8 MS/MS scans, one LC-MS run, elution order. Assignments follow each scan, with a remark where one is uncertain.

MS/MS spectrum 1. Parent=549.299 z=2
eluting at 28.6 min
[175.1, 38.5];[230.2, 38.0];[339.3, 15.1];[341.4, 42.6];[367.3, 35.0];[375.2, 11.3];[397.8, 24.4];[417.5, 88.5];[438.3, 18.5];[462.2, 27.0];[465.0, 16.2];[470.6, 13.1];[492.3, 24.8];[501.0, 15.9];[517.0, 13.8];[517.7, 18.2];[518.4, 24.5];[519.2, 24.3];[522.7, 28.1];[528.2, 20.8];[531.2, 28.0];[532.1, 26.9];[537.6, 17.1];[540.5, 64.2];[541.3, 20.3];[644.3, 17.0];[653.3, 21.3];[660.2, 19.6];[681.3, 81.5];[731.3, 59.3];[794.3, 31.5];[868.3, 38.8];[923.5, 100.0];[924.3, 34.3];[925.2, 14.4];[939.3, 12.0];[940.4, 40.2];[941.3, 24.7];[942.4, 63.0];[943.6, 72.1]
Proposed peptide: (tmt)-HANELER [moderate]
Ions assigned:
[175.1, 38.5] <y1>;[230.2, 38.0] <none>;[339.3, 15.1] <a1>;[341.4, 42.6] <b4(2+)>;[367.3, 35.0] <b1>;[375.2, 11.3] <none>;[397.8, 24.4] <b5(2+)>;[417.5, 88.5] <y3>;[438.3, 18.5] <b2>;[462.2, 27.0] <b6(2+)>;[465.0, 16.2] <none>;[470.6, 13.1] <none>;[492.3, 24.8] <none>;[501.0, 15.9] <none>;[517.0, 13.8] <none>;[517.7, 18.2] <none>;[518.4, 24.5] <none>;[519.2, 24.3] <none>;[522.7, 28.1] <none>;[528.2, 20.8] <y4-H2O>;[531.2, 28.0] <none>;[532.1, 26.9] <none>;[537.6, 17.1] <none>;[540.5, 64.2] <parent-H2O(2+)>;[541.3, 20.3] <none>;[644.3, 17.0] <none>;[653.3, 21.3] <a4>;[660.2, 19.6] <y5>;[681.3, 81.5] <b4>;[731.3, 59.3] <y6>;[794.3, 31.5] <b5>;[868.3, 38.8] <none>;[923.5, 100.0] <b6>;[924.3, 34.3] <b6 isotope>;[925.2, 14.4] <none>;[939.3, 12.0] <none>;[940.4, 40.2] <none>;[941.3, 24.7] <none>;[942.4, 63.0] <none>;[943.6, 72.1] <none>

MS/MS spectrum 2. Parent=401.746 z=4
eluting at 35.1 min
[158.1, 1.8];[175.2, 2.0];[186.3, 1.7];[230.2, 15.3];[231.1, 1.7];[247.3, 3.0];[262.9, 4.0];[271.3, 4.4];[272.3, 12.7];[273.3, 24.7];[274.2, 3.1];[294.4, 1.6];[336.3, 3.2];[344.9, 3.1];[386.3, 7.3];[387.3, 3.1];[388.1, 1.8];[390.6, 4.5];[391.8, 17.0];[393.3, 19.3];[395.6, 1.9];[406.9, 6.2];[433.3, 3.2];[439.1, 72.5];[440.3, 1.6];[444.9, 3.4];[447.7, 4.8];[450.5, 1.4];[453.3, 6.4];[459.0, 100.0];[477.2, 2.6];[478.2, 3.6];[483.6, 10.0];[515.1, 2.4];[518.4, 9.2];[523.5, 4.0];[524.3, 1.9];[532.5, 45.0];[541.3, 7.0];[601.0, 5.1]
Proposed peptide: no peptide assigned

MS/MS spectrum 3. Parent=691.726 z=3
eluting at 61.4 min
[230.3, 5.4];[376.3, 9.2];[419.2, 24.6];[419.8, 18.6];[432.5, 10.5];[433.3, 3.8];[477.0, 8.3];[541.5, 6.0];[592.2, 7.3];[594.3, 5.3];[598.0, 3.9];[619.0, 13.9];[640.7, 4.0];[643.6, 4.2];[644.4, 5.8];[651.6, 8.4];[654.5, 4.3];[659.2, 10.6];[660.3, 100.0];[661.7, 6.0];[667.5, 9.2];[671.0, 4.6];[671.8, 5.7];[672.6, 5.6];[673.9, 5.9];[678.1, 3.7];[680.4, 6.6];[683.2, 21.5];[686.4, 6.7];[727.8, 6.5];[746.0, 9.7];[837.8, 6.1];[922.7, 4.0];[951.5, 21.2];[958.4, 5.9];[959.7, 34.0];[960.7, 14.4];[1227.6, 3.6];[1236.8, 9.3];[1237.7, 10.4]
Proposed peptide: (tmt)-K(tmt)FEEEDAAYRK(tmt) [moderate]
Ions assigned:
[230.3, 5.4] <none>;[376.3, 9.2] <y1>;[419.2, 24.6] <y5(2+)>;[419.8, 18.6] <none>;[432.5, 10.5] <b3(2+)>;[433.3, 3.8] <none>;[477.0, 8.3] <y6(2+)>;[541.5, 6.0] <y7(2+)>;[592.2, 7.3] <none>;[594.3, 5.3] <none>;[598.0, 3.9] <none>;[619.0, 13.9] <b6(2+)>;[640.7, 4.0] <none>;[643.6, 4.2] <none>;[644.4, 5.8] <none>;[651.6, 8.4] <none>;[654.5, 4.3] <b7(2+)>;[659.2, 10.6] <none>;[660.3, 100.0] <none>;[661.7, 6.0] <none>;[667.5, 9.2] <none>;[671.0, 4.6] <none>;[671.8, 5.7] <none>;[672.6, 5.6] <none>;[673.9, 5.9] <none>;[678.1, 3.7] <none>;[680.4, 6.6] <none>;[683.2, 21.5] <none>;[686.4, 6.7] <none>;[727.8, 6.5] <none>;[746.0, 9.7] <none>;[837.8, 6.1] <y5>;[922.7, 4.0] <none>;[951.5, 21.2] <none>;[958.4, 5.9] <none>;[959.7, 34.0] <none>;[960.7, 14.4] <none>;[1227.6, 3.6] <none>;[1236.8, 9.3] <b6>;[1237.7, 10.4] <none>

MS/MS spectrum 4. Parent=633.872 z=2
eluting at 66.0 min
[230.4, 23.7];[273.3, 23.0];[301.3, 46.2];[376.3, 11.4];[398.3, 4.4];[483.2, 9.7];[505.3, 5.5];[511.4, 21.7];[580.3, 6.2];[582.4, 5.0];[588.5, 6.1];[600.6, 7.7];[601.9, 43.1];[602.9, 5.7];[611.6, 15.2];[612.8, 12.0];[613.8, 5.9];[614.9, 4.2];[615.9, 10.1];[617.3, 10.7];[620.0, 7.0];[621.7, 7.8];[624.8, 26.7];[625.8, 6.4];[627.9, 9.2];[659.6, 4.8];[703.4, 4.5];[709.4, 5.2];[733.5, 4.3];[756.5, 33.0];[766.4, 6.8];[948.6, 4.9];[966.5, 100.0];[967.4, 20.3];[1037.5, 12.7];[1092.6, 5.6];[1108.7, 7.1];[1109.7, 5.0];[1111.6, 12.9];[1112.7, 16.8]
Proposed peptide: (tmt)-APLPTGPAASR [high]
Mods: a TMT 6/10/11-plex tag on the N-terminus
Elemental formula: C53[13C]4H96N15[15N]O16
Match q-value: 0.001
Protein match: DNA-dependent protein kinase catalytic subunit (PAPYR_1873, A0ABQ8UT79)
Protein's organism: Paratrimastix pyriformis
Order taken from the database: P4-T5, P7-S10
Ions assigned:
[230.4, 23.7] <none>;[273.3, 23.0] <a1>;[301.3, 46.2] <b1>;[376.3, 11.4] <none>;[398.3, 4.4] <b2>;[483.2, 9.7] <y5-H2O or a3>;[505.3, 5.5] <none>;[511.4, 21.7] <b3>;[580.3, 6.2] <a4>;[582.4, 5.0] <none>;[588.5, 6.1] <none>;[600.6, 7.7] <none>;[601.9, 43.1] <none>;[602.9, 5.7] <none>;[611.6, 15.2] <none>;[612.8, 12.0] <none>;[613.8, 5.9] <none>;[614.9, 4.2] <none>;[615.9, 10.1] <none>;[617.3, 10.7] <none>;[620.0, 7.0] <none>;[621.7, 7.8] <none>;[624.8, 26.7] <parent-H2O(2+)>;[625.8, 6.4] <none>;[627.9, 9.2] <none>;[659.6, 4.8] <none>;[703.4, 4.5] <none>;[709.4, 5.2] <b5>;[733.5, 4.3] <none>;[756.5, 33.0] <y8>;[766.4, 6.8] <b6>;[948.6, 4.9] <y10-H2O>;[966.5, 100.0] <y10>;[967.4, 20.3] <y10 isotope>;[1037.5, 12.7] <none>;[1092.6, 5.6] <b10>;[1108.7, 7.1] <none>;[1109.7, 5.0] <none>;[1111.6, 12.9] <none>;[1112.7, 16.8] <none>

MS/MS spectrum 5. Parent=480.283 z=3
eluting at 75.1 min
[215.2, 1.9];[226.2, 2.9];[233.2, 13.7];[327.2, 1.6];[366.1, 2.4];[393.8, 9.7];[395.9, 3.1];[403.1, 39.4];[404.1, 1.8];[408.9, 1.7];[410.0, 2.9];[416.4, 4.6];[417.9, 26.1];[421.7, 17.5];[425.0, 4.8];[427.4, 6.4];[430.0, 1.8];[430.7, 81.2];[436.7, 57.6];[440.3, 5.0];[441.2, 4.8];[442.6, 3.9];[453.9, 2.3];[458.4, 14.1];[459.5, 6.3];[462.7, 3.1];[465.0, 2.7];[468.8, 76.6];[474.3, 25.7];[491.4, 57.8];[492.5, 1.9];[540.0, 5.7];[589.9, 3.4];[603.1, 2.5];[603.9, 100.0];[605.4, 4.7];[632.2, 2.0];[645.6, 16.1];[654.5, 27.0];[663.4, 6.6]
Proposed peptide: (tmt)-RPLTHFPQTL [moderate]
Ions assigned:
[215.2, 1.9] <none>;[226.2, 2.9] <none>;[233.2, 13.7] <y2>;[327.2, 1.6] <none>;[366.1, 2.4] <none>;[393.8, 9.7] <none>;[395.9, 3.1] <none>;[403.1, 39.4] <b8(3+)>;[404.1, 1.8] <none>;[408.9, 1.7] <none>;[410.0, 2.9] <none>;[416.4, 4.6] <none>;[417.9, 26.1] <b5(2+)>;[421.7, 17.5] <none>;[425.0, 4.8] <none>;[427.4, 6.4] <none>;[430.0, 1.8] <none>;[430.7, 81.2] <none>;[436.7, 57.6] <b9(3+)>;[440.3, 5.0] <y4-H2O>;[441.2, 4.8] <none>;[442.6, 3.9] <none>;[453.9, 2.3] <none>;[458.4, 14.1] <y4>;[459.5, 6.3] <none>;[462.7, 3.1] <none>;[465.0, 2.7] <none>;[468.8, 76.6] <none>;[474.3, 25.7] <parent-H2O(3+)>;[491.4, 57.8] <b6(2+)>;[492.5, 1.9] <none>;[540.0, 5.7] <b7(2+)>;[589.9, 3.4] <none>;[603.1, 2.5] <none>;[603.9, 100.0] <b8(2+)>;[605.4, 4.7] <y5>;[632.2, 2.0] <none>;[645.6, 16.1] <b9-H2O(2+)>;[654.5, 27.0] <b9(2+)>;[663.4, 6.6] <none>

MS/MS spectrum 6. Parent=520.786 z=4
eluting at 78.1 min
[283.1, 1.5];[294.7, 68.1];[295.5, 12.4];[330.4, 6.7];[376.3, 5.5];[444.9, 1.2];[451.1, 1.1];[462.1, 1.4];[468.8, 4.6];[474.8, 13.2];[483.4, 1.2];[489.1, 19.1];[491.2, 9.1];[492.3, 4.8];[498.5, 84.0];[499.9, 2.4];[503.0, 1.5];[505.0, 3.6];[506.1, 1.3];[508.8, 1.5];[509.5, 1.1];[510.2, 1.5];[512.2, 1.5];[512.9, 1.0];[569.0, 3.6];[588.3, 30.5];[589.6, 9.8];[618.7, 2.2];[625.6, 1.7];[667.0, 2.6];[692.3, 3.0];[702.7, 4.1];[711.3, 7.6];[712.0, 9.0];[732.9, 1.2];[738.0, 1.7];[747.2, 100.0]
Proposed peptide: (tmt)-DAFGLHHELTAAPDK(tmt) [high]
Mods: a TMT 6/10/11-plex tag on the N-terminus and a TMT 6/10/11-plex tag on K15
Elemental formula: C88[13C]8H148N22[15N]2O27
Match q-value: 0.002
Protein match: Uncharacterized protein (PAPYR_3561, A0ABQ8UR42)
Protein's organism: Paratrimastix pyriformis
Order taken from the database: D1-A11
Ions assigned:
[283.1, 1.5] <none>;[294.7, 68.1] <y3(2+)>;[295.5, 12.4] <none>;[330.4, 6.7] <y4(2+)>;[376.3, 5.5] <y1>;[444.9, 1.2] <none>;[451.1, 1.1] <none>;[462.1, 1.4] <none>;[468.8, 4.6] <none>;[474.8, 13.2] <b11(3+)>;[483.4, 1.2] <none>;[489.1, 19.1] <none>;[491.2, 9.1] <y2>;[492.3, 4.8] <none>;[498.5, 84.0] <b12(3+)>;[499.9, 2.4] <none>;[503.0, 1.5] <none>;[505.0, 3.6] <none>;[506.1, 1.3] <none>;[508.8, 1.5] <none>;[509.5, 1.1] <none>;[510.2, 1.5] <none>;[512.2, 1.5] <none>;[512.9, 1.0] <none>;[569.0, 3.6] <none>;[588.3, 30.5] <y3>;[589.6, 9.8] <none>;[618.7, 2.2] <none>;[625.6, 1.7] <none>;[667.0, 2.6] <b10-H2O(2+)>;[692.3, 3.0] <none>;[702.7, 4.1] <none>;[711.3, 7.6] <b11(2+)>;[712.0, 9.0] <none>;[732.9, 1.2] <none>;[738.0, 1.7] <none>;[747.2, 100.0] <b12(2+)>

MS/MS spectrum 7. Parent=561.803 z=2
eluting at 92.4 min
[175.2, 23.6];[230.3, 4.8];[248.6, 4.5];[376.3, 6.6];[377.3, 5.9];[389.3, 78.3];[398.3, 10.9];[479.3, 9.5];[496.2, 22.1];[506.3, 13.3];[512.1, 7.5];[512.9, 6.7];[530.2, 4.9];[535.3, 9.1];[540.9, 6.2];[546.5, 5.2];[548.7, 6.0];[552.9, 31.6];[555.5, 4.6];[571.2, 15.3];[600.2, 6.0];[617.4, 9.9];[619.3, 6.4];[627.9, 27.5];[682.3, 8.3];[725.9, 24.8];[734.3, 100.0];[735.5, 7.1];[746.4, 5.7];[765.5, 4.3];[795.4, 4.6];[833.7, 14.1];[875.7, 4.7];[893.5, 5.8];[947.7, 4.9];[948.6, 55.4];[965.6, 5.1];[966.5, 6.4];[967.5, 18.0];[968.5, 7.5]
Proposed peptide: (tmt)-FEIDVDR [high]
Mods: a TMT 6/10/11-plex tag on the N-terminus
Elemental formula: C47[13C]4H80N11[15N]O16
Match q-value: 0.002
Protein match: Trimethylguanosine synthase (PAPYR_1512, A0ABQ8UU17)
Protein's organism: Paratrimastix pyriformis
Order taken from the database: V5-D6
Ions assigned:
[175.2, 23.6] <y1>;[230.3, 4.8] <none>;[248.6, 4.5] <none>;[376.3, 6.6] <none>;[377.3, 5.9] <b1>;[389.3, 78.3] <y3>;[398.3, 10.9] <none>;[479.3, 9.5] <none>;[496.2, 22.1] <none>;[506.3, 13.3] <b2>;[512.1, 7.5] <none>;[512.9, 6.7] <none>;[530.2, 4.9] <none>;[535.3, 9.1] <none>;[540.9, 6.2] <none>;[546.5, 5.2] <none>;[548.7, 6.0] <none>;[552.9, 31.6] <parent-H2O(2+)>;[555.5, 4.6] <none>;[571.2, 15.3] <none>;[600.2, 6.0] <none>;[617.4, 9.9] <y5>;[619.3, 6.4] <b3>;[627.9, 27.5] <none>;[682.3, 8.3] <none>;[725.9, 24.8] <none>;[734.3, 100.0] <b4>;[735.5, 7.1] <b4 isotope>;[746.4, 5.7] <y6>;[765.5, 4.3] <none>;[795.4, 4.6] <none>;[833.7, 14.1] <none>;[875.7, 4.7] <none>;[893.5, 5.8] <none>;[947.7, 4.9] <none>;[948.6, 55.4] <b6>;[965.6, 5.1] <none>;[966.5, 6.4] <none>;[967.5, 18.0] <none>;[968.5, 7.5] <none>

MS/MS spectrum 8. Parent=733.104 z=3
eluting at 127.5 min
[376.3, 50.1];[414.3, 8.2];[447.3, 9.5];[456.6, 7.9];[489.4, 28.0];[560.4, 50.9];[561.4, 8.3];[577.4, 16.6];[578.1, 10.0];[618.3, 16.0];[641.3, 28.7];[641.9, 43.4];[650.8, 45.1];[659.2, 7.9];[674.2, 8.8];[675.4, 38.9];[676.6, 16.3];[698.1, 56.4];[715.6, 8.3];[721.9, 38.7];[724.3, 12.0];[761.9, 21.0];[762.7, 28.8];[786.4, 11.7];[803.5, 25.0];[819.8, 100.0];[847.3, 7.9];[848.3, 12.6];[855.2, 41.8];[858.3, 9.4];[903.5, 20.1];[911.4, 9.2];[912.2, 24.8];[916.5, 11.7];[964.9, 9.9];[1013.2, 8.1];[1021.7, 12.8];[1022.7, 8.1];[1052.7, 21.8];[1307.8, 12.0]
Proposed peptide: (tmt)-VRPLSELEQLQDALK(tmt) [very high]
Mods: a TMT 6/10/11-plex tag on the N-terminus and a TMT 6/10/11-plex tag on K15
Elemental formula: C92[13C]8H171N23[15N]2O29
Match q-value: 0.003
Protein match: Uncharacterized protein (PAPYR_1191, A0ABQ8USD1)
Protein's organism: Paratrimastix pyriformis
Order taken from the database: V1-E6, L7-E8
Ions assigned:
[376.3, 50.1] <y1>;[414.3, 8.2] <none>;[447.3, 9.5] <none>;[456.6, 7.9] <b6(2+)>;[489.4, 28.0] <y2>;[560.4, 50.9] <y3>;[561.4, 8.3] <y3 isotope>;[577.4, 16.6] <b8(2+)>;[578.1, 10.0] <none>;[618.3, 16.0] <none>;[641.3, 28.7] <b9(2+)>;[641.9, 43.4] <none>;[650.8, 45.1] <none>;[659.2, 7.9] <none>;[674.2, 8.8] <none>;[675.4, 38.9] <y4>;[676.6, 16.3] <none>;[698.1, 56.4] <b10(2+)>;[715.6, 8.3] <none>;[721.9, 38.7] <none>;[724.3, 12.0] <none>;[761.9, 21.0] <b11(2+)>;[762.7, 28.8] <none>;[786.4, 11.7] <y5-NH3>;[803.5, 25.0] <y5>;[819.8, 100.0] <b12(2+)>;[847.3, 7.9] <none>;[848.3, 12.6] <none>;[855.2, 41.8] <b13(2+)>;[858.3, 9.4] <none>;[903.5, 20.1] <none>;[911.4, 9.2] <b14(2+) or b6>;[912.2, 24.8] <none>;[916.5, 11.7] <y6>;[964.9, 9.9] <none>;[1013.2, 8.1] <none>;[1021.7, 12.8] <none>;[1022.7, 8.1] <none>;[1052.7, 21.8] <none>;[1307.8, 12.0] <none>

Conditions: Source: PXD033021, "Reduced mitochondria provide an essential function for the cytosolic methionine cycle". The sample material stems from Paratrimastix pyriformis. Sample conditions: material: cells; tmt channels: differential centrifugation subcellular fractions (LOPIT). For digestion, trypsin was used. The peptide ions were fragmented by CID; the mass spectrometer was Orbitrap Fusion. Fragments were measured at unit resolution, so match them within 0.5 m/z.